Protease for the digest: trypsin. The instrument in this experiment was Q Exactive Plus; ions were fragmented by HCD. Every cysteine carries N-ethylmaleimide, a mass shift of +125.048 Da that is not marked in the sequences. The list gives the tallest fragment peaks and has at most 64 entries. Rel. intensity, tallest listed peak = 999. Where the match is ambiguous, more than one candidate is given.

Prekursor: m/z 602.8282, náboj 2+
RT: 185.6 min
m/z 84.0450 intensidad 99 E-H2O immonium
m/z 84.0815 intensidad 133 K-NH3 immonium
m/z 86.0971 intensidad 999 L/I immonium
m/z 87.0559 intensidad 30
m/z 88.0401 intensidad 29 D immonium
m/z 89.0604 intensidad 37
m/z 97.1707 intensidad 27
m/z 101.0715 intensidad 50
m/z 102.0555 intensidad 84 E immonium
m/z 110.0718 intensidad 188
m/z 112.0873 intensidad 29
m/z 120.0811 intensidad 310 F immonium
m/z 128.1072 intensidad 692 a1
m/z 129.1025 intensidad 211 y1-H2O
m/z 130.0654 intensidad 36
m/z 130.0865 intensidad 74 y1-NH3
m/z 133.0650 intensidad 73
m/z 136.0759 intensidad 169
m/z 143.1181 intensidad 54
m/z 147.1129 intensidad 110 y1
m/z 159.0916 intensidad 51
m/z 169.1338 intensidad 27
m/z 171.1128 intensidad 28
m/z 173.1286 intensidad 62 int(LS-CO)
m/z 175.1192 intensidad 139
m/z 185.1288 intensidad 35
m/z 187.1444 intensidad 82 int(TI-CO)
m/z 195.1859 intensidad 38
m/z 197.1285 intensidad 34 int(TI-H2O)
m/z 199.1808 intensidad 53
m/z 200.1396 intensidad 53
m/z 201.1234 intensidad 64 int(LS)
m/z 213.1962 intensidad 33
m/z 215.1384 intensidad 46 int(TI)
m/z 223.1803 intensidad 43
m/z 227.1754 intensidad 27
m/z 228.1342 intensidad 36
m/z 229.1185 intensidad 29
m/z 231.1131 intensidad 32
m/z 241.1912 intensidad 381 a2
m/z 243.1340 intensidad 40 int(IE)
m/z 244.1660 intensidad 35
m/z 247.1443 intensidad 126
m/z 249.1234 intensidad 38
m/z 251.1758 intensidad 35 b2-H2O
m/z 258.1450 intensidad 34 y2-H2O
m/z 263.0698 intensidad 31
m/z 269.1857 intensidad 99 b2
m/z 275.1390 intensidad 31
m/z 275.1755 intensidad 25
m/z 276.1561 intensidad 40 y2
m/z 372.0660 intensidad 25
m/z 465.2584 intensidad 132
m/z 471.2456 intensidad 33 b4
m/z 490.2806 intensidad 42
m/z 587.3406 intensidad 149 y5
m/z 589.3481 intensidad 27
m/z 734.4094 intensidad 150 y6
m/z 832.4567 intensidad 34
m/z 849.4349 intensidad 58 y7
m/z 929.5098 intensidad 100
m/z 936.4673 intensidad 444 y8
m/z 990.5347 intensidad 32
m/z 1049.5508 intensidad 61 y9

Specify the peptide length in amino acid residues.
10 amino acid residues.

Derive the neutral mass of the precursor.
Subtract 1.00728 from the m/z and multiply the result by 2: 1203.642 Da.

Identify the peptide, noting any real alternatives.
(ac)-LLSDFPTIEK
Chance of being right: 0.85

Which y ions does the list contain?
y1, y2, y5, y6, y7, y8 and y9.

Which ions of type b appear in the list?
b2 and b4.